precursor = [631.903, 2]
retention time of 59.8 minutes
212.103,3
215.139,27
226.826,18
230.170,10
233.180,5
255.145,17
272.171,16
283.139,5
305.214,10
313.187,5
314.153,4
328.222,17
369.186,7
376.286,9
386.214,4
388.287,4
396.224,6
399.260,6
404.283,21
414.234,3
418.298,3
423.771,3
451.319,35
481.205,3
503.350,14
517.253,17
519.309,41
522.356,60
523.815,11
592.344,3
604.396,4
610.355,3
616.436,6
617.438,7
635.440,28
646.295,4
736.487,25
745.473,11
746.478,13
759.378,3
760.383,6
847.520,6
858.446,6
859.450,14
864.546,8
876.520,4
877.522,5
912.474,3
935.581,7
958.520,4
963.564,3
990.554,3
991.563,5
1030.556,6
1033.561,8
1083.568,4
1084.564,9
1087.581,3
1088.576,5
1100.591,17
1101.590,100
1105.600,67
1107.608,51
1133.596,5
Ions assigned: {"y(1)": 451.319, "y(2)": 522.356, "y(3)": 635.440, "y(4)": 736.487, "y(5)": 864.546, "y(6)": 935.581, "b(2)": 215.139, "b(3)": 328.222, "b(4)": 399.260, "y(5)-NH3": 847.520, "y(5)-H2O++": 423.771, "b(6)-H2O": 610.355, "int. LAQ": 313.187, "int. LAQT": 414.234, "cleaved tag": 305.214}
First choice: TLLAQTIAK[TMTpro] (confidence 0.99)
Mods: a TMTpro tag on K9
Calculated monoisotopic mass: 1261.7930 Da
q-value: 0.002
Protein match: ATP-dependent Clp protease ATP-binding subunit ClpX (clpX, Q6MH12)
Precursor neutral mass: 1261.791 Da

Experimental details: The protease here was trypsin. Recorded on Orbitrap Fusion Lumos.